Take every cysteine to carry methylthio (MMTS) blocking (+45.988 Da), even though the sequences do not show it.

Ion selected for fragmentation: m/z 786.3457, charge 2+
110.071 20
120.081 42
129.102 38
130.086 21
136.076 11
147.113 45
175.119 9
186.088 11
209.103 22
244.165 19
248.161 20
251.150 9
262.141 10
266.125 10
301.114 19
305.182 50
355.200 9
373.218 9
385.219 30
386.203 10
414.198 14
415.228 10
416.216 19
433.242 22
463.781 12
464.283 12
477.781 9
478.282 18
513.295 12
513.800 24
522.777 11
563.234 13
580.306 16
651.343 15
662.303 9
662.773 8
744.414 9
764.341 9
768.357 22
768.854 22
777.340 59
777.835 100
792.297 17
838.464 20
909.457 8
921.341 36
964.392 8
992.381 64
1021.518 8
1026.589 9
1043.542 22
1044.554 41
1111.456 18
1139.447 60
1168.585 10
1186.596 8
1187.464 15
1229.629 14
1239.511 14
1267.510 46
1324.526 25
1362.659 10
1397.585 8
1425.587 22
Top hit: RLDECEEAFQGTK [confident, 99%]
Modified residues: only the fixed ones; Elemental formula: C64H102N18O24S2; Monoisotopic mass: 1570.6756 Da; Intensity explained: 62%; Measured neutral mass: 1570.677 Da
Assigned peaks:
147.113  y1
248.161  y2
305.182  y3
433.242  y4
580.306  y5
651.343  y6
1187.464  y10
385.219  b3
792.297  b6
921.341  b7
992.381  b8
1139.447  b9
1267.510  b10
1324.526  b11
662.773  b11(2+)
1425.587  b12
129.102  y1-H2O
130.086  y1-NH3
415.228  y4-H2O
416.216  y4-NH3
1397.585  y12-H2O
964.392  a8
1111.456  a9
1239.511  a10
777.340  parent-H2O(2+)
777.835  parent-NH3(2+)
186.088  internal QG
120.081  Imm-F

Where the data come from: Sample organism: Rattus norvegicus. Digestion protease: trypsin. How were the spectra acquired? On Orbitrap Exploris 480, using HCD.